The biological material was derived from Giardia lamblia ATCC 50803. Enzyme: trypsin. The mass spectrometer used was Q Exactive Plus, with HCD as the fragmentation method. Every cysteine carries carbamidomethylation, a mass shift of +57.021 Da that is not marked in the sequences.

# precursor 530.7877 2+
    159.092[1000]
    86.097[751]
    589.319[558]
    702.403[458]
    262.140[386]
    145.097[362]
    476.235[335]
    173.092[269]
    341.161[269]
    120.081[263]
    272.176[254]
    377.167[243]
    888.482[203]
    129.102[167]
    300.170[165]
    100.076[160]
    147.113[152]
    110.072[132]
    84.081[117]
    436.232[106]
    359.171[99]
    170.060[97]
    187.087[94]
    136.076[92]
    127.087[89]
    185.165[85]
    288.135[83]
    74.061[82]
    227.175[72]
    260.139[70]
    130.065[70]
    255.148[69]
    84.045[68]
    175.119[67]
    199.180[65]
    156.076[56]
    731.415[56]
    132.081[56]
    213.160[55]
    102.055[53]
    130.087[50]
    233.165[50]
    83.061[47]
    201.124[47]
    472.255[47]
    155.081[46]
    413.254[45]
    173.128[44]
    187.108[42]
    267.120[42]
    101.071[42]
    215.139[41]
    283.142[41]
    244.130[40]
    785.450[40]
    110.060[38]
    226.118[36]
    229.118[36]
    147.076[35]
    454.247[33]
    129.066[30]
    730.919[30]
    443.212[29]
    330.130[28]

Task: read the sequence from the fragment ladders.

From precursor m/z 530.7877 and charge 2+, the neutral mass comes to 1059.561 Da.

Series: y; read from: C-terminus; start: water plus a proton (19.018):
y1 147.113: +128.095 = K
y2 262.140: +115.027 = D
y3 377.167: +115.027 = D
y4 476.235: +99.068 = V
y5 589.319: +113.084 = L/I
y6 702.403: +113.084 = L/I
y7 888.482: +186.079 = W
Last y ion to whole peptide (MH+): 172.09 = maybe A + T; order not shown

Beginning at a proton (1.007), read the b ions from the N-terminus:
b2 173.092: +172.085 = maybe A + T; order not shown
b3 359.171: +186.079 = W
b4 472.255: +113.084 = L/I

Combined: <gap 172.085>WLLVDDK. These steps give only the mass of each gap. Any L could be I.

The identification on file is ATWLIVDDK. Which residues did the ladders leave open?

172.085 Da is AT, whose residues add up to 172.085.
Peptide mass: 1059.560 Da (calculated).

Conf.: 99%
Assigned peaks:
m/z 147.11: y1
m/z 262.14: y2
m/z 377.17: y3
m/z 476.24: y4
m/z 589.32: y5
m/z 702.40: y6
m/z 888.48: y7
m/z 173.09: b2
m/z 359.17: b3
m/z 472.26: b4
m/z 129.10: y1-H2O
m/z 130.09: y1-NH3
m/z 244.13: y2-H2O
m/z 436.23: y7-NH3^2
m/z 155.08: b2-H2O
m/z 341.16: b3-H2O
m/z 454.25: b4-H2O
m/z 145.10: a2
m/z 185.17: int IV-CO
m/z 199.18: int LI-CO
m/z 213.16: int IV
m/z 227.18: int LI
m/z 260.14: int TW-CO
m/z 272.18: int WL-CO
m/z 288.14: int TW
m/z 300.17: int WL
m/z 330.13: int VDD
m/z 413.25: int WLI
m/z 443.21: int IVDD
m/z 74.06: imm(T)
m/z 84.08: imm(K-NH3)
m/z 86.10: imm(L/I)
m/z 159.09: imm(W)